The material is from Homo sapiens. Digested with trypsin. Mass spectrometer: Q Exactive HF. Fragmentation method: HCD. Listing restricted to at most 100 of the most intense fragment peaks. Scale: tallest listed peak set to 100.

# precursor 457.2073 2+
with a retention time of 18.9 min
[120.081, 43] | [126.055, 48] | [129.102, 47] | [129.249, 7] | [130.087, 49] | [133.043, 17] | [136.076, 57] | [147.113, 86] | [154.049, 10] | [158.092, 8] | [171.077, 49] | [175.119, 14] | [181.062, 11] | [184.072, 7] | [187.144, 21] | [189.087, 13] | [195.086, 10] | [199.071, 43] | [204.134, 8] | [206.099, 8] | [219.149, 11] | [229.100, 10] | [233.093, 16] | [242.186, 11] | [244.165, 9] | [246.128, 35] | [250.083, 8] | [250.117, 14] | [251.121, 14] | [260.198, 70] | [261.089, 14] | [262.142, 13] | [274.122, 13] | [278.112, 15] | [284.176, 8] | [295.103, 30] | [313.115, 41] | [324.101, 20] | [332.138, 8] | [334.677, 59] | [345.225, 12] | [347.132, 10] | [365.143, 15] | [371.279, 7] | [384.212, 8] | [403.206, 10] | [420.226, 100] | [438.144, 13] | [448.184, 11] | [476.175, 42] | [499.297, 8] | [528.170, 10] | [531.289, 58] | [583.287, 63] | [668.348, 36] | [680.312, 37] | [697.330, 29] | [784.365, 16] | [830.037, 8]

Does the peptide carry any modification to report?
Yes, list carbamidomethylation on C5.

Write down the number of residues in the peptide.
Length: 7 residues.

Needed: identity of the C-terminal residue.
Lysine, i.e. K.

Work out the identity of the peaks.
y(3)	420.226
y(1)	147.113
y(2)	260.198
y(4)	583.287
immonium Y	136.076
y(1)-NH3	130.087
y(1)-H2O	129.102
b(2)-H2O	199.071
b(4)-H2O	476.175
b(3)-H2O	313.115
y(5)-NH3	680.312
internal-C[Carbamidomethyl]L-CO	246.128
y(5)	697.330
internal-YC[Carbamidomethyl]	324.101
immonium C(cam)	133.043
y(6)	784.365
internal-SNY	365.143
internal-NY	278.112
internal-NY-CO	250.117
internal-C[Carbamidomethyl]L	274.122
a(2)	189.087
internal-NYC[Carbamidomethyl]	438.144
y(2)-H2O	242.186
y(3)-NH3	403.206
internal-SNY-H2O	347.132

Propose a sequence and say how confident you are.
ESNYC[Carbamidomethyl]LK (confidence 99%)

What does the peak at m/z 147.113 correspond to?
The signal at m/z 147.113 corresponds to y(1), namely the last residue (K), charge 1+.

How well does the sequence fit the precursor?
The m/z should be 457.2078 in theory, so the error is -1.2 ppm.

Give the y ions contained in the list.
y1, y2, y3, y4, y5 and y6.